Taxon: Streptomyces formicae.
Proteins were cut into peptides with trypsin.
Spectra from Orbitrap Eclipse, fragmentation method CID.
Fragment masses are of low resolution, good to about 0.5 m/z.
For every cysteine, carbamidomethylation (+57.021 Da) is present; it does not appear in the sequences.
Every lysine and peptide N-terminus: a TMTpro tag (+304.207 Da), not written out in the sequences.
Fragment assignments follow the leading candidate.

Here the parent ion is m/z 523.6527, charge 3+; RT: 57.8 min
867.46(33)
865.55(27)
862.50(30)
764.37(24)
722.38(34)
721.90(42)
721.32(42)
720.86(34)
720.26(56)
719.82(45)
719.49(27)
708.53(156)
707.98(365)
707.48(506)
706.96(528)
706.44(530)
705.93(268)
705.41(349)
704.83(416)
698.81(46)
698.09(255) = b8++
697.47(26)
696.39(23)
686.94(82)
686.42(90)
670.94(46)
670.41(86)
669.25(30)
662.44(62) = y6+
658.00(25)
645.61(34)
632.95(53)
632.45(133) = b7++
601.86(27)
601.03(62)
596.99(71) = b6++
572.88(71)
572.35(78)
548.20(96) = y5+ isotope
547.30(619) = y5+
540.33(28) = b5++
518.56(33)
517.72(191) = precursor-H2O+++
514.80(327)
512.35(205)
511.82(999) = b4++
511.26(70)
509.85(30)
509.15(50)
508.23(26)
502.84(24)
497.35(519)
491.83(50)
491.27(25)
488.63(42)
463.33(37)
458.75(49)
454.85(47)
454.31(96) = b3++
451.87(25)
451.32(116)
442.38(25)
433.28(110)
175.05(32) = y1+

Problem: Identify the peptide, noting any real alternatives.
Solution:
1) GKLDGIAMR 98%